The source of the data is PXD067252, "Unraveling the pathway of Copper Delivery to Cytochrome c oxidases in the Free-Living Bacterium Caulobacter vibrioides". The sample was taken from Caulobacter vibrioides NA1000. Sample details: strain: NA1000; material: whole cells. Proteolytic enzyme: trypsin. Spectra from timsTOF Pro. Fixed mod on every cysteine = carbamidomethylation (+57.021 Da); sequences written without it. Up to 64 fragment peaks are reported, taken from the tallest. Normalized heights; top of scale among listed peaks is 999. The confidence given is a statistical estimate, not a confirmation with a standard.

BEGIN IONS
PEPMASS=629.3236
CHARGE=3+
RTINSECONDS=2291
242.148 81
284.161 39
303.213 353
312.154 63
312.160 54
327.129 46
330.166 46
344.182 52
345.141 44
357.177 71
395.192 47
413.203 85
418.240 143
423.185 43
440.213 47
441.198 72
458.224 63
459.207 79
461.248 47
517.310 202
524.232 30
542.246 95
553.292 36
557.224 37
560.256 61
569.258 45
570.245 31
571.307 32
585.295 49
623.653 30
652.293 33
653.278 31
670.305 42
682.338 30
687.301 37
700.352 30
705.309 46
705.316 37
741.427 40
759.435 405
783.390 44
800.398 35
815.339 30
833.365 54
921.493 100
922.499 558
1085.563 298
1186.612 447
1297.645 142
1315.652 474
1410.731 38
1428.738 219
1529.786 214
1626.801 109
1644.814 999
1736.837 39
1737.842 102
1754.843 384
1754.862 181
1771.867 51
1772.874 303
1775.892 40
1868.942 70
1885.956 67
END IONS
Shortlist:
- LQDTIETYYELVDKR	99%
Modified residues: none; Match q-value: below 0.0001; Protein: 4-hydroxyphenylpyruvate dioxygenase (CCNA_02616, A0A0H3CB33)
Matched peaks:
1644.814,y13
922.499,y7
1315.652,y10
1186.612,y9
759.435,y6
303.213,y2
1772.874,y14
1085.563,y8
1428.738,y11
1529.786,y12
517.310,y4
1754.862,y14-H2O
418.240,y3
1297.645,y10-H2O
1626.801,y13-H2O
242.148,b2
459.207,DTIE internal
441.198,b4-NH3
357.177,b3
1885.956,precursor
312.154,DTI-H2O internal
458.224,b4
344.182,TIE internal
585.295,y9-NH3 2+
440.213,b4-H2O
327.129,QDT-H2O internal
330.166,DTI internal
569.258,YYEL internal
345.141,QDT internal
783.390,b7-H2O
741.427,y6-H2O
1410.731,y11-H2O
557.224,ETYY internal
571.307,b5
682.338,b6-H2O
700.352,b6
623.653,precursor-NH3 3+